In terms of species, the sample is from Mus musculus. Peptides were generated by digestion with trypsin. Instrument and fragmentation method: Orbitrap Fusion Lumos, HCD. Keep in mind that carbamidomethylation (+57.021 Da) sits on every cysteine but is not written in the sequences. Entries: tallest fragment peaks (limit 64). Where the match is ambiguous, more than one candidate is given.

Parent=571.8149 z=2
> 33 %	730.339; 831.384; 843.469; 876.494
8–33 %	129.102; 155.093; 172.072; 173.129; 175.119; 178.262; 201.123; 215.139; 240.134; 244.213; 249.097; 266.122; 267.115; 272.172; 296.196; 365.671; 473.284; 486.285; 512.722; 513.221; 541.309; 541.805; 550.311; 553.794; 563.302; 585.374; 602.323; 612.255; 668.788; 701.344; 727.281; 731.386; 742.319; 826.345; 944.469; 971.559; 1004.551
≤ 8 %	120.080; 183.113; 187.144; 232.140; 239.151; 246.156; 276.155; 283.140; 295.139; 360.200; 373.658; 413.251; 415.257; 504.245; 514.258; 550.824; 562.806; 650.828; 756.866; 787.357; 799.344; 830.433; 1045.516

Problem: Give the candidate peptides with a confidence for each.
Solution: [+43.0058]-QKLQELQGR - 90%

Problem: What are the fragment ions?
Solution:
| m/z | ion |
|---|---|
| 172.072 | b1 |
| 175.119 | y1 |
| 232.140 | y2 |
| 272.172 | a2 |
| 283.140 | b2-NH3 |
| 360.200 | y3 |
| 413.251 | b3 |
| 473.284 | y4 |
| 486.285 | y8++ |
| 541.309 | b4 |
| 562.806 | parent-H2O++ |
| 563.302 | parent-NH3++ |
| 602.323 | y5 |
| 843.469 | y7 |
| 971.559 | y8 |

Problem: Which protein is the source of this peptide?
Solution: Apolipoprotein A-I (Apoa1, Q00623), residues 155 to 163.

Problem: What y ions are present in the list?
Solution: y1, y2, y3, y4, y5, y7 and y8.

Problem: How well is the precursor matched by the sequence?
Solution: The m/z should be 571.8175 in theory, so the error is -4.5 ppm.

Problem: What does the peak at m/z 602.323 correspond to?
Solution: The peak at m/z 602.323 is assigned to y5, which represents the last 5 residues (ELQGR), charge 1+.